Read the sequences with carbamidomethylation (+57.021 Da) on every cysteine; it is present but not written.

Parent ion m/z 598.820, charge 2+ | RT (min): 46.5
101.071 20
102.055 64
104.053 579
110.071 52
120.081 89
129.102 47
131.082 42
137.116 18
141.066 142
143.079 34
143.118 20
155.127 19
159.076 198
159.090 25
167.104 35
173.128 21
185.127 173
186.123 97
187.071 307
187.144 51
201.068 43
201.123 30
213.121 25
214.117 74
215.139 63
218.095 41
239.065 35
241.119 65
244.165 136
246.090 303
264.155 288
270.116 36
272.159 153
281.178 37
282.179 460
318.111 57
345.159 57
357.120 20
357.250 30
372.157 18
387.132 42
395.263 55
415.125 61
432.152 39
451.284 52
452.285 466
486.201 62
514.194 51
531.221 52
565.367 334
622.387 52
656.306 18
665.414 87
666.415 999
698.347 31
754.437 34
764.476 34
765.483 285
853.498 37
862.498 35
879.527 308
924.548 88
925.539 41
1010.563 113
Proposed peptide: GEMNVTLGIPR[Label:13C(6)15N(4)] [high]
PTMs: a heavy SILAC label on R11; Formula: C44[13C]6H87N11[15N]4O16S; Intensity explained: 75%; Bond coverage: 9 of 10; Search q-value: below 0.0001; Protein's organism: Homo sapiens; Precursor neutral mass: 1195.625 Da
Assignments: y6 666.42; imm(M) 104.05; y4 452.29; y2 282.18; y5 565.37; y8 879.53; b2 187.07; int. MN 246.09; y7 765.48; a2 159.08; y1 185.13; int. TLG 272.16; y9 1010.56; int. NV-28 186.12; int. NV 214.12; imm(E) 102.06; int. TL 215.14; b4-17 415.13; b3 318.11; int. MNV 345.16; y3 395.26; b5 531.22; int. TL-28 187.14; b5-17 514.19; int. MN-28 218.10; b4 432.15; y8-17 862.50; int. VT 201.12; int. VT-28 173.13

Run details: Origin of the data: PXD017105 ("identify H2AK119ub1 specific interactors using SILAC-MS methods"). Derived from Homo sapiens. Sample conditions: strain: HEK293T; material: nuclear extract pull-down; extract: mononucleosome pull-down, in-gel digest; bait: H2AK119ub1 mononucleosome and unmodified H2A mononucleosome mixed. Protease for the digest: trypsin. The spectra come from Q Exactive, and fragmentation was by HCD.